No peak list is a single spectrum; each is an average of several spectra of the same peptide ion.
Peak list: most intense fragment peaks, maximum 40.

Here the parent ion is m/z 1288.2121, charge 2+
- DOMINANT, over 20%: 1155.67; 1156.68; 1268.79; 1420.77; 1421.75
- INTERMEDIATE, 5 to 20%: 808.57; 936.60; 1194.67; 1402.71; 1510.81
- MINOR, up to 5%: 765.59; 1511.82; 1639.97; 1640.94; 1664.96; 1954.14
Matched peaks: [(808.57, "b4"), (936.60, "b5"), (1155.67, "y7"), (1156.68, "y7 isotope"), (1194.67, "b7"), (1268.79, "y8"), (1402.71, "b9-H2O"), (1420.77, "b9"), (1421.75, "b9 isotope"), (1510.81, "y10"), (1511.82, "y10 isotope"), (1639.97, "y11"), (1640.94, "y11 isotope"), (1664.96, "b11"), (1954.14, "y13")]
Shortlist:
* [iTRAQ8plex]-GIFWQEEIIPFFQNAK[iTRAQ8plex] - 0.99
Modified residues: an iTRAQ 8-plex tag on the N-terminus and an iTRAQ 8-plex tag on K16
Calculated mass: 2574.4096 Da
Intensity explained: 100%
Protein's organism: Arabidopsis thaliana
Residues whose order the peaks leave open: G1-F3, P10-F11, F12-K16

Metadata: Source organism: Arabidopsis thaliana. Spectra were acquired by CID fragmentation. Fragment m/z values are accurate only to about 0.5.